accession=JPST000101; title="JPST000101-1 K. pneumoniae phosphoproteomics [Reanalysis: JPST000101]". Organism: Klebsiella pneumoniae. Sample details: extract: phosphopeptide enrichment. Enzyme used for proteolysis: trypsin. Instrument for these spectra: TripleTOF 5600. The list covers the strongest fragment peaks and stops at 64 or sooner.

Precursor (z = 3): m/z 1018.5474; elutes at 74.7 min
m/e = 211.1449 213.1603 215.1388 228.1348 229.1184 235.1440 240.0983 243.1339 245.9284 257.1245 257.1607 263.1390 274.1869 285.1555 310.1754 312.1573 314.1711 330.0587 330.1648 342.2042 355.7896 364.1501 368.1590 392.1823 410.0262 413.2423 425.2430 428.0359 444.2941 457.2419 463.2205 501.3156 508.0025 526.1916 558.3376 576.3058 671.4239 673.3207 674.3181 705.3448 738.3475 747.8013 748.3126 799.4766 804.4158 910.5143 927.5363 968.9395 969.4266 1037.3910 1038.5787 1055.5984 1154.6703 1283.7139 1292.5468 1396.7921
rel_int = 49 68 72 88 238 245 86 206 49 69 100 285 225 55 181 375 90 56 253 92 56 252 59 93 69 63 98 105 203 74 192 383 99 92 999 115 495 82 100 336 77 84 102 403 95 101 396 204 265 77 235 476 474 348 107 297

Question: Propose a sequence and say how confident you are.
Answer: VYEALEVQNGNEVLVLEVQQQLGGGIVR
Conf.: 0.99

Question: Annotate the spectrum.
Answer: 213.1603 (internal VL), 215.1388 (internal LE-CO), 228.1348 (internal VQ), 229.1184 (internal EV), 235.1440 (a2), 243.1339 (internal LE), 257.1245 (internal QQ), 257.1607 (y2-NH3), 263.1390 (b2), 274.1869 (y2), 285.1555 (internal LGGG), 314.1711 (internal EAL), 342.2042 (internal LEV), 364.1501 (internal YEA), 392.1823 (b3), 413.2423 (internal ALEV), 444.2941 (y4), 463.2205 (b4), 501.3156 (y5), 558.3376 (y6), 576.3058 (b5), 671.4239 (y7), 705.3448 (b6), 799.4766 (y8), 804.4158 (b7), 910.5143 (y9-NH3), 927.5363 (y9), 1038.5787 (y10-NH3), 1055.5984 (y10), 1154.6703 (y11), 1283.7139 (y12), 1396.7921 (y13)

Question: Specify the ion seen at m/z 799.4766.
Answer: The peak at m/z 799.4766 comes from y8, that is, the last 8 residues (QLGGGIVR), charge 1+.